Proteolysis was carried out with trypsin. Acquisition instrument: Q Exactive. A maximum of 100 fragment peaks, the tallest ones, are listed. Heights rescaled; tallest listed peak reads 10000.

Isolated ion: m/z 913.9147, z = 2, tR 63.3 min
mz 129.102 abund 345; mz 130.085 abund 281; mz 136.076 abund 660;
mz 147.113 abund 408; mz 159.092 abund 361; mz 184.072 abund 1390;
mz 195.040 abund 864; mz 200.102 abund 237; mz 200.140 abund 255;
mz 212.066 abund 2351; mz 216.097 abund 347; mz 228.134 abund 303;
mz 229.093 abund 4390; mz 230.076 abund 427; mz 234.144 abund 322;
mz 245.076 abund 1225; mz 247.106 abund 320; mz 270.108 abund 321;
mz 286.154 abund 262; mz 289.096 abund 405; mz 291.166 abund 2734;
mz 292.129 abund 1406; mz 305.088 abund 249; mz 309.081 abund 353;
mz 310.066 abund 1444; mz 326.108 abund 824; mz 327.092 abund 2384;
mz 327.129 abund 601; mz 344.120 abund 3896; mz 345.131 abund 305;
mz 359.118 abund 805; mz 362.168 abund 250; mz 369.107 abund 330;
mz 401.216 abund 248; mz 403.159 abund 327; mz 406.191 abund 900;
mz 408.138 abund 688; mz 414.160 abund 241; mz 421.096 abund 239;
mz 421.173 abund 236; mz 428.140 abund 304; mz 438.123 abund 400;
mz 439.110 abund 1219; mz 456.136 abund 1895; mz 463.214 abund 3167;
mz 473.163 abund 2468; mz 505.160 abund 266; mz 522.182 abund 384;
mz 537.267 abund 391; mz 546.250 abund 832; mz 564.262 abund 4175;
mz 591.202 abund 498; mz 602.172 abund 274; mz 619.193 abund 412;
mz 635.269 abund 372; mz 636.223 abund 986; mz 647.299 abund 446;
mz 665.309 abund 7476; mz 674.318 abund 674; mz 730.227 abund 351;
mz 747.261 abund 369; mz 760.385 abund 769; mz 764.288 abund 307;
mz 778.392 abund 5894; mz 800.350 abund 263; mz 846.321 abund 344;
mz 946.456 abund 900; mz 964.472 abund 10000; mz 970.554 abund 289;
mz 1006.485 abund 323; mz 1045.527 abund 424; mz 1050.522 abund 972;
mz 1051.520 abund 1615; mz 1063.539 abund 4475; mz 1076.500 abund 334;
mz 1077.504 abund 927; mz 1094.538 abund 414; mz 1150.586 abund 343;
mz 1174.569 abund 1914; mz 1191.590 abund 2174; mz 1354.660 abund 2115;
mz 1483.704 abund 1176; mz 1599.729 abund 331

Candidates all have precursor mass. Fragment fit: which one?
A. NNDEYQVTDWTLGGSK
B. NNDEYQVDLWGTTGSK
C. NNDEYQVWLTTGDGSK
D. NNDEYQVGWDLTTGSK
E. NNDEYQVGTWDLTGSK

Answer: C
Count of matched b and y ions: 13 for A, 13 for B, 18 for C, 13 for D and 13 for E.

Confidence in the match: 0.99
Fragment ions: y1 at 147.113, y2 at 234.144, y3 at 291.166, y4 at 406.191, y5 at 463.214, y6 at 564.262, y7 at 665.309, y8 at 778.392, y9 at 964.472, y10 at 1063.539, y11 at 1191.590, y12 at 1354.660, y13 at 1483.704, b2 at 229.093, b3 at 344.120, b4 at 473.163, b5 at 636.223, b6 at 764.288, y1-H2O at 129.102, y1-NH3 at 130.085, y6-H2O at 546.250, y7-H2O at 647.299, y8-H2O at 760.385, y9-H2O at 946.456, y10-H2O at 1045.527, y11-NH3 at 1174.569, b2-NH3 at 212.066, b3-H2O at 326.108, b3-NH3 at 327.092, b4-NH3 at 456.136, b5-NH3 at 619.193, b6-NH3 at 747.261, b7-NH3 at 846.321, QV-CO internal at 200.140, QV internal at 228.134, ND internal at 230.076, DE internal at 245.076, VW internal at 286.154, YQ internal at 292.129, NDE internal at 359.118, WLT internal at 401.216, EYQ-H2O internal at 403.159, DEY internal at 408.138, EYQ internal at 421.173, NDEY internal at 522.182, imm. Y at 136.076, imm. W at 159.092